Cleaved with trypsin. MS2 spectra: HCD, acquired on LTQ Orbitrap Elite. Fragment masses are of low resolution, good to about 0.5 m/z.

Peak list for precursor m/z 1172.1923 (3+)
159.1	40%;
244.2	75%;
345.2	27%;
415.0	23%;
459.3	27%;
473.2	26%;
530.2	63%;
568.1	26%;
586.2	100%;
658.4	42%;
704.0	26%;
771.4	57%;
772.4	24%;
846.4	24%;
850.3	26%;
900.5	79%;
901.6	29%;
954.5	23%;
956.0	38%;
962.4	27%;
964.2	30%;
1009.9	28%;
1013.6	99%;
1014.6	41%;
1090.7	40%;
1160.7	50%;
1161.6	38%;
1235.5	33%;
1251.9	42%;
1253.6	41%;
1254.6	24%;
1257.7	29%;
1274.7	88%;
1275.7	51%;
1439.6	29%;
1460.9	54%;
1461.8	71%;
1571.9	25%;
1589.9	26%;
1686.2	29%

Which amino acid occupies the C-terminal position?
Lysine, symbol K.

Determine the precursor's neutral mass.
3513.555 Da, where the mass equals 3 times (m/z − 1.00728).

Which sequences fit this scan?
IGDQGDPYDEYWNMNQQWNFLELQANTPK [very high, 99%]

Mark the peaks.
imm(W) at 159.1, y2 at 244.2, y3 at 345.2, y4 at 459.3, y5 at 530.2, b6 at 586.2, y6 at 658.4, y7 at 771.4, y7 13C at 772.4, b8 at 846.4, y14-18(2+) or y14-17(2+) at 850.3, y8 at 900.5, y8 13C at 901.6, b16(2+) at 964.2, y9 at 1013.6, y9 13C at 1014.6, y10 at 1160.7, y10 13C at 1161.6, b11-18 at 1235.5, b20(2+) at 1251.9, b11 at 1253.6, b11 13C at 1254.6, y11-17 at 1257.7, y11 at 1274.7, y11 13C at 1275.7, b12 at 1439.6, y12 at 1460.9, y13-17 at 1571.9

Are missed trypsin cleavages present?
Missed cleavages: none.